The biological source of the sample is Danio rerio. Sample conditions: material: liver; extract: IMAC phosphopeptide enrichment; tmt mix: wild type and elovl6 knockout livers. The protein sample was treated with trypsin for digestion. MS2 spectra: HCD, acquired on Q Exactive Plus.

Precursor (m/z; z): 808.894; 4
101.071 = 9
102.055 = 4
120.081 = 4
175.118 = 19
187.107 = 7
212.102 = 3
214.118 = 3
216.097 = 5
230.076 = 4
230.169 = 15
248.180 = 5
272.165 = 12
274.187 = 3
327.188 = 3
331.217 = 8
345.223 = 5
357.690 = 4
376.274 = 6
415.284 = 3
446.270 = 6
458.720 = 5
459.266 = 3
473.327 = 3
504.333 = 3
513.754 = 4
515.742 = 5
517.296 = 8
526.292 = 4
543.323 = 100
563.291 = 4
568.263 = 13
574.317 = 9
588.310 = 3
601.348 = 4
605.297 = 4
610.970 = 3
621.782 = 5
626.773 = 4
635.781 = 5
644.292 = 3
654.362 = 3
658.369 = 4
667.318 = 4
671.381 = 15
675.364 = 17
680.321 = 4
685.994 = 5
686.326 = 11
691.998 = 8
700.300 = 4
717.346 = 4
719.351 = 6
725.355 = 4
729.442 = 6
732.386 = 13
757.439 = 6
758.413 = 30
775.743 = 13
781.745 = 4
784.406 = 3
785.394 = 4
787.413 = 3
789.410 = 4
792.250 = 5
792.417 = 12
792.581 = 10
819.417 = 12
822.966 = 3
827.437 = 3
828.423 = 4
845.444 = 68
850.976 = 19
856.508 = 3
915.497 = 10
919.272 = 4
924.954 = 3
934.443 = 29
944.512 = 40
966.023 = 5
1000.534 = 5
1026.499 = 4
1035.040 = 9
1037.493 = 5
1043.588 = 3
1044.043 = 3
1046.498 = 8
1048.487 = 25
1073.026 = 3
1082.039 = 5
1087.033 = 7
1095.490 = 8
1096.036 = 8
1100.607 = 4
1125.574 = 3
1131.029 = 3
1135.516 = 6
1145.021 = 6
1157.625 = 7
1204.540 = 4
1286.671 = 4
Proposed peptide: [+229.1629]-TWGTGSDNSS[+79.9663]TEGK[+229.1629]EGGVVSSQPTAVR
Probability: 0.90
Not ruled out: [+229.1629]-TWGTGSDNSST[+79.9663]EGK[+229.1629]EGGVVSSQPTAVR (0.05)
Mods: a TMT 6/10/11-plex tag on the N-terminus, phosphorylation on S10 and a TMT 6/10/11-plex tag on K14
Formula: C126[13C]8H217N36[15N]2O52P
Theoretical neutral mass: 3231.5451 Da
Bond coverage: 25 of 26
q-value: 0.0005
Protein: Synaptosomal-associated protein (snap23.1, A0A8M2B5L7)
Residues: 125-151
Organism: Danio rerio
Precursor neutral mass: 3231.547 Da
What each peak is for the first candidate:
ion	m/z
imm Q	101.071
imm E	102.055
y1	175.118
int VS	187.107
int GGV	214.118
int SQ	216.097
int DN	230.076
cleaved tag	230.169
y5 2+	272.165
y2	274.187
y6-H2O 2+	327.188
b1	331.217
y3	345.223
int GK[+229.1629]	415.284
y4	446.270
b2	517.296
y5-NH3	526.292
y5	543.323
b3	574.317
int GK[+229.1629]EG	601.348
y6	671.381
b4	675.364
b5	732.386
y7	758.413
b6	819.417
y8-H2O	827.437
y8-NH3	828.423
y8	845.444
y15 2+	850.976
y16 2+	915.497
b14-H3PO4 2+	924.954
b7	934.443
y9	944.512
y17 2+	966.023
y18-H3PO4 2+	1000.534
y10	1043.588
y19-H3PO4 2+	1044.043
b17-H3PO4 2+	1046.498
b8	1048.487
b17 2+	1095.490
b18-H3PO4 2+	1096.036
y11	1100.607
b9	1135.516
b18 2+	1145.021
y12	1157.625
b10-H3PO4	1204.540
y13	1286.671